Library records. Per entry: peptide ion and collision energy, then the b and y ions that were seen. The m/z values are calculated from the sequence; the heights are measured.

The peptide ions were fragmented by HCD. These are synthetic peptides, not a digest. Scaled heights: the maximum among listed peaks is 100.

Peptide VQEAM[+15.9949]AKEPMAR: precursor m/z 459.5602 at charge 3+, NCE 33
<pre>
1020.497 / 2 "y9"
949.459 / 3 "y8"
802.424 / 27 "y7"
731.387 / 24 "y6"
646.286 / 1 "b6"
639.302 / 17 "y11 2+"
603.292 / 48 "y5"
575.273 / 33 "y10 2+"
566.262 / 23 "b10 2+"
510.752 / 27 "y9 2+"
474.249 / 100 "y4"
452.216 / 1 "b8 2+"
428.214 / 1 "b4"
401.716 / 7 "y7 2+"
377.197 / 6 "y3"
366.197 / 6 "y6 2+"
357.177 / 3 "b3"
246.156 / 7 "y2"
237.628 / 9 "y4 2+"
228.134 / 19 "b2"
175.119 / 22 "y1"
</pre>

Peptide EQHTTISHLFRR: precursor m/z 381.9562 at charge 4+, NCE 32
<pre>
815.464 / 1 "y6"
728.431 / 1 "y5"
634.355 / 1 "y10 2+"
591.373 / 6 "y4"
565.825 / 11 "y9 2+"
515.301 / 12 "y8 2+"
496.215 / 1 "b4"
478.288 / 7 "y3"
464.777 / 24 "y7 2+"
450.902 / 1 "b11 3+"
423.239 / 1 "y10 3+"
408.235 / 100 "y6 2+"
395.167 / 2 "b3"
364.719 / 28 "y5 2+"
343.870 / 1 "y8 3+"
331.220 / 1 "y2"
310.187 / 1 "y7 3+"
296.190 / 14 "y4 2+"
272.493 / 4 "y6 3+"
243.482 / 7 "y5 3+"
239.648 / 1 "y3 2+"
175.119 / 24 "y1"
166.114 / 1 "y2 2+"
</pre>

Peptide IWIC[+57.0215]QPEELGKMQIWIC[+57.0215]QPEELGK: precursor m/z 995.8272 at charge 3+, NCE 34
<pre>
1816.908 / 2 "y15"
1631.792 / 3 "y13"
1613.781 / 4 "b13"
1500.752 / 5 "y12"
1485.723 / 2 "b12"
1372.693 / 6 "y11"
1343.656 / 1 "y22 2+"
1287.114 / 2 "y21 2+"
1259.609 / 18 "y10"
1169.566 / 2 "b9"
1143.069 / 5 "y19 2+"
1073.530 / 15 "y9"
1056.482 / 5 "b8"
965.500 / 1 "y16 2+"
960.445 / 22 "y8"
927.439 / 3 "b7"
800.415 / 7 "y7"
798.397 / 1 "b6"
743.365 / 1 "b12 2+"
701.344 / 5 "b5"
672.356 / 54 "y6"
575.304 / 3 "y5"
573.285 / 3 "b4"
446.261 / 10 "y4"
413.255 / 10 "b3"
317.218 / 14 "y3"
300.171 / 100 "b2"
204.134 / 14 "y2"
147.113 / 3 "y1"
</pre>

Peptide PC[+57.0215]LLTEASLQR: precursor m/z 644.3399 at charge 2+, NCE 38
<pre>
1190.620 / 25 "y10"
1030.589 / 49 "y9"
917.505 / 61 "y8"
804.421 / 69 "y7"
714.349 / 1 "b6"
703.373 / 25 "y6"
585.307 / 1 "b5"
574.331 / 32 "y5"
503.294 / 9 "y4"
484.259 / 6 "b4"
416.262 / 3 "y3"
371.175 / 41 "b3"
303.178 / 4 "y2"
258.091 / 100 "b2"
175.119 / 23 "y1"
</pre>

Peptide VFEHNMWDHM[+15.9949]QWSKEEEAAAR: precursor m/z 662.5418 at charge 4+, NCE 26
<pre>
1059.435 / 17 "b8"
936.901 / 17 "b14 2+"
850.030 / 22 "y20 3+"
801.337 / 100 "b19 3+"
801.008 / 62 "y19 3+"
794.862 / 6 "y13 2+"
775.358 / 23 "y7"
758.329 / 59 "b6"
757.993 / 59 "y18 3+"
726.333 / 24 "y12 2+"
712.307 / 16 "y17 3+"
710.965 / 9 "b16 3+"
652.815 / 9 "y11 2+"
646.315 / 25 "y6"
627.289 / 6 "b5"
598.751 / 9 "b9 2+"
530.244 / 40 "y13 3+"
517.273 / 24 "y5"
513.246 / 13 "b4"
452.230 / 4 "y8 2+"
388.230 / 27 "y4"
376.187 / 7 "b3"
317.193 / 18 "y3"
247.144 / 28 "b2"
246.156 / 7 "y2"
175.119 / 6 "y1"
</pre>

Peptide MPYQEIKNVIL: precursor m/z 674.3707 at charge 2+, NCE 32
<pre>
1103.555 / 100 "b9"
1004.487 / 56 "b8"
890.444 / 42 "b7"
762.349 / 59 "b6"
608.850 / 37 "y10 2+"
552.281 / 49 "b9 2+"
392.164 / 47 "b3"
245.186 / 83 "y2"
229.101 / 39 "b2"
132.102 / 26 "y1"
</pre>